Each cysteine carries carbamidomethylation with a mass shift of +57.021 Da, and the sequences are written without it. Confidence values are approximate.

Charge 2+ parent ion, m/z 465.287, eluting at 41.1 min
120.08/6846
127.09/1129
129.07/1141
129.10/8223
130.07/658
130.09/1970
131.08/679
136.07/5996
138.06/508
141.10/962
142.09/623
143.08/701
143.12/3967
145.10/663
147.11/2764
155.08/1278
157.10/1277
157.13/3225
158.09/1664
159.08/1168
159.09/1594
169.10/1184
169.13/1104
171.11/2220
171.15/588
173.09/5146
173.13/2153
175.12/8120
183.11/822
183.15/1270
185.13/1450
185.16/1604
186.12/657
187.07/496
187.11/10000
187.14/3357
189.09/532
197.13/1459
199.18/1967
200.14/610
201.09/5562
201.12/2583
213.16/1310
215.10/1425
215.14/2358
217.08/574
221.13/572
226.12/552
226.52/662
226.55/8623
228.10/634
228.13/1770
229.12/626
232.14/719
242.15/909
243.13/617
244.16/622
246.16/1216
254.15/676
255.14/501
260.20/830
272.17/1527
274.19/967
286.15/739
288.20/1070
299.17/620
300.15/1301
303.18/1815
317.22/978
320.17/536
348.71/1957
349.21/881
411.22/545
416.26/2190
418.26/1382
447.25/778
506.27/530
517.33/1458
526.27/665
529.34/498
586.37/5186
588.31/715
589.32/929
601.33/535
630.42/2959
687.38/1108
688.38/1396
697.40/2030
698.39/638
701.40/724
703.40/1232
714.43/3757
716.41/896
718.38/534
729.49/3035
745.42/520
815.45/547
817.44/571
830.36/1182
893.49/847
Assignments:
m/z 129.10: y1-H2O
m/z 130.09: y1-NH3
m/z 147.11: y1
m/z 173.09: a2
m/z 201.09: b2
m/z 201.12: y4-NH3^2+
m/z 260.20: y2
m/z 300.15: b3
m/z 317.22: y3
m/z 418.26: y4
m/z 517.33: y5
m/z 630.42: y6
m/z 729.49: y7
Candidate peptides:
* AEVLVTGIK, 99%
Intensity explained: 22%; Bond coverage: 7 of 8; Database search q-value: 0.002

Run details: Recorded for this sample: material: tomb wall material. The protease here was trypsin. The spectra were recorded on Orbitrap Exploris 480.